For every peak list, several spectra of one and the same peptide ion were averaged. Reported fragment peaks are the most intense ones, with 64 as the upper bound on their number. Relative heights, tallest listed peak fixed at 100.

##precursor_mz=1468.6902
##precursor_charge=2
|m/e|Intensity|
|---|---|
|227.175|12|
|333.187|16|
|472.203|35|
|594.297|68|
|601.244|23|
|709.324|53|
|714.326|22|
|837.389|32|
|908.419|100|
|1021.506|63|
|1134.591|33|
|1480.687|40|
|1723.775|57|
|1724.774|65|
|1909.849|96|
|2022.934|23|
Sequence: LLSPSTADEIWNECNELLAQDNFSAR
Probability correct: 90%
Mods: none; Formula: C126H194N34O45S; Calculated mass: 2935.3658 Da; Intensity explained: 97%; Cleavages seen: 12 of 25; Protein match: Uronate isomerase (uxaC, P0A8G3); Taxon: Escherichia coli; Stretches of unproven order: S3-E9, N12-E13, C14-E16, N22-F23, S24-R26
What each peak is: 227.175 = b2, 333.187 = y3, 472.203 = internal PSTAD, 594.297 = y5, 601.244 = internal PSTADE, 709.324 = y6, 837.389 = y7, 908.419 = y8, 1021.506 = y9, 1134.591 = y10, 1480.687 = y13, 1723.775 = y15, 1724.774 = y15 M+1, 1909.849 = y16, 2022.934 = y17

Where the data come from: The sample is from Escherichia coli. Acquired with HCD fragmentation.